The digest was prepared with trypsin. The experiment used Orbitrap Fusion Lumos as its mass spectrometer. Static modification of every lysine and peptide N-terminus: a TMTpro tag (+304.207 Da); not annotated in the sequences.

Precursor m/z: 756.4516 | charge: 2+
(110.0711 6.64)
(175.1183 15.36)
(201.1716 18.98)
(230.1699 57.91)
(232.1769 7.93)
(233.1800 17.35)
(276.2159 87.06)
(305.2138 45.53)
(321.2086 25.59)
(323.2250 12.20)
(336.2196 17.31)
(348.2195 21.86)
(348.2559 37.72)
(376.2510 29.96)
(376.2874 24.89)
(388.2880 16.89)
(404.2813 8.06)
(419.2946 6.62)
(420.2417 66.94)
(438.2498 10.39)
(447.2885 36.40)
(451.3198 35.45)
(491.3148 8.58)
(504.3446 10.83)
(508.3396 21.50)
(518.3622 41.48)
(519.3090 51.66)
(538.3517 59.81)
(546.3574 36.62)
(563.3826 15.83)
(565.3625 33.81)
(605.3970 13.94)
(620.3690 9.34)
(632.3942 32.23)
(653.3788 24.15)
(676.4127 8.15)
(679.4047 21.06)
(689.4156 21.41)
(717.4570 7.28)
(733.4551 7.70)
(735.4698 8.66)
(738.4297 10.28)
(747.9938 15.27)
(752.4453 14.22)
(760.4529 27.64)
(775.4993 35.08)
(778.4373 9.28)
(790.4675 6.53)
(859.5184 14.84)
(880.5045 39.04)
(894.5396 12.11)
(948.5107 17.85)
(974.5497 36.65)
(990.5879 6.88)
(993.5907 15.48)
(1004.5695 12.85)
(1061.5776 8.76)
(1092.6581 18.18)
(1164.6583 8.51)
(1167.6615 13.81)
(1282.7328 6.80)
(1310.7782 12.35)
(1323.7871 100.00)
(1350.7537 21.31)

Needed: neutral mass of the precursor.
Computed: 1510.889 Da. Method: (m/z − 1.00728) × 2.

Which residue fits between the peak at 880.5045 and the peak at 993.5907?
Here the gap is 113.0862, a match for leucine or isoleucine (L/I) with its residue mass of 113.0841.

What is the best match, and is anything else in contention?
DVIGAVDSK, very high, 99%

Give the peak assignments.
- y1, 451.3198
- y2, 538.3517
- y3, 653.3788
- y4, 752.4453
- y6, 880.5045
- y7, 993.5907
- y8, 1092.6581
- b1, 420.2417
- b2, 519.3090
- b3, 632.3942
- b4, 689.4156
- b5, 760.4529
- b6, 859.5184
- b7, 974.5497
- b8, 1061.5776
- a2, 491.3148
- tag ion, 305.2138

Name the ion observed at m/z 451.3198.
Peak at m/z 451.3198, assigned y1: the last residue (K), charge 1+.

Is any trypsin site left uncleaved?
No.

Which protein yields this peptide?
A-kinase anchor protein 13 (Akap13, E9Q394), residues 2146 to 2154.